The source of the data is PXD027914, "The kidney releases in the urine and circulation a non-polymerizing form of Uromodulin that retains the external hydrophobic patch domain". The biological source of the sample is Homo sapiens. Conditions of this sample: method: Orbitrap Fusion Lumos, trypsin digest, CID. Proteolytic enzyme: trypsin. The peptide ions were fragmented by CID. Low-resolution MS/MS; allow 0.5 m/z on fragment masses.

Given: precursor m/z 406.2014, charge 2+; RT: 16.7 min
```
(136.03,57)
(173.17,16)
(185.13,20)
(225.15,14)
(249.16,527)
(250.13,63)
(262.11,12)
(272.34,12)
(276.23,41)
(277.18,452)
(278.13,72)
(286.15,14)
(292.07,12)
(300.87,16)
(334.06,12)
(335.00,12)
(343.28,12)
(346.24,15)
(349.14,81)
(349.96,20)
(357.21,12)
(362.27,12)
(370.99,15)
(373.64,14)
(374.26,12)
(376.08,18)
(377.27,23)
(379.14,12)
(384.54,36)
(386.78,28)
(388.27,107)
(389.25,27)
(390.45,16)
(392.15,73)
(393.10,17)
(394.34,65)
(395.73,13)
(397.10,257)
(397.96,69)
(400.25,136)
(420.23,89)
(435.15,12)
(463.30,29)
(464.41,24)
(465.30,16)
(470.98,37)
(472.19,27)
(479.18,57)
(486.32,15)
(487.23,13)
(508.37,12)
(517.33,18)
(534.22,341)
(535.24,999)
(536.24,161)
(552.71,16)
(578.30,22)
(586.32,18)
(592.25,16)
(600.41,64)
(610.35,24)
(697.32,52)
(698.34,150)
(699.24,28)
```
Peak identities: y3 at 349.14, y4 at 420.23, y5 at 535.24, y6 at 698.34, b2 at 277.18, b3 at 392.15, b4 at 463.30, a2 at 249.16, parent-H2O++ at 397.10, imm(Y) at 136.03, b3 isotope at 393.10, y5 isotope at 536.24, y6 isotope at 699.24
Shortlist:
1) IYDASSR (prob. 98%)
Monoisotopic mass: 810.3872 Da
Intensity explained: 62%
Measured neutral mass: 810.388 Da